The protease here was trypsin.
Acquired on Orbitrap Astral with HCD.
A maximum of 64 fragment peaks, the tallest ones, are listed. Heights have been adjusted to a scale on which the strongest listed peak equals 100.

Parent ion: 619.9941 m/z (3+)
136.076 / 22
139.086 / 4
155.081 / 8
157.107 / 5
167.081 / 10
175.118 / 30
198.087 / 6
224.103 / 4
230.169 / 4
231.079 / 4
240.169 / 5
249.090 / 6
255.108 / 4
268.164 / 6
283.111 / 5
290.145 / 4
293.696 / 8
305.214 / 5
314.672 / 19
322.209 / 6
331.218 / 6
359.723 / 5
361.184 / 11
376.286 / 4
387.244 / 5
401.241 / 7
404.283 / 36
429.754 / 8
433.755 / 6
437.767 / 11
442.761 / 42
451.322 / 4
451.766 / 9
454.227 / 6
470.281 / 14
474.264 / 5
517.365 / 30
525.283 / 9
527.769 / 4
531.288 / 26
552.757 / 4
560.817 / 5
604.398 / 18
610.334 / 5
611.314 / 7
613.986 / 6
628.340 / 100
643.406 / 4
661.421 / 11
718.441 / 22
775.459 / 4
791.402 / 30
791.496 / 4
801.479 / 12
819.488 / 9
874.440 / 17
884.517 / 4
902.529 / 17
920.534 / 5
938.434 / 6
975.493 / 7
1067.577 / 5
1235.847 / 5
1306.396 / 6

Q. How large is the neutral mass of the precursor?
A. (m/z − 1.00728) × 3 = 1856.960 Da.

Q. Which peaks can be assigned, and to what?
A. 175.118 -> y1, 290.145 -> y2, 361.184 -> y3, 474.264 -> y4, 531.288 -> y5, 628.340 -> y6, 314.672 -> y6^2, 791.402 -> y7, 938.434 -> y8, 404.283 -> b1, 517.365 -> b2, 604.398 -> b3, 661.421 -> b4, 718.441 -> b5, 819.488 -> b6, 920.534 -> b7, 1067.577 -> b8, 157.107 -> y1-18, 610.334 -> y6-18, 611.314 -> y6-17, 874.440 -> y8-64, 975.493 -> y9-64, 643.406 -> b4-18, 801.479 -> b6-18, 902.529 -> b7-18, 376.286 -> a1, 791.496 -> a6, 613.986 -> precursor-18^3, 155.081 -> PG internal, 231.079 -> TM[Oxidation]-18 internal, 249.090 -> TM[Oxidation] internal, 268.164 -> PGI internal, 454.227 -> PGIAD internal, 136.076 -> Y immonium, 305.214 -> tag ion

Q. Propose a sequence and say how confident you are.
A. [TMTpro]-VLSGGTTM[Oxidation]YPGIADR
Conf.: confident, 99%

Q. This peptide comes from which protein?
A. Actin, cytoplasmic 2 (ACTG1, P63261), residues 298 to 312; number of other genes with the same peptide: 4.

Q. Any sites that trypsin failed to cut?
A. None present.

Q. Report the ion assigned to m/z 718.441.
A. Ion b5 is the peak at m/z 718.441: the first 5 residues (VLSGG), charge 1+.

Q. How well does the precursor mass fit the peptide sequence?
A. Theoretical m/z 619.9948; mass error -1.2 ppm.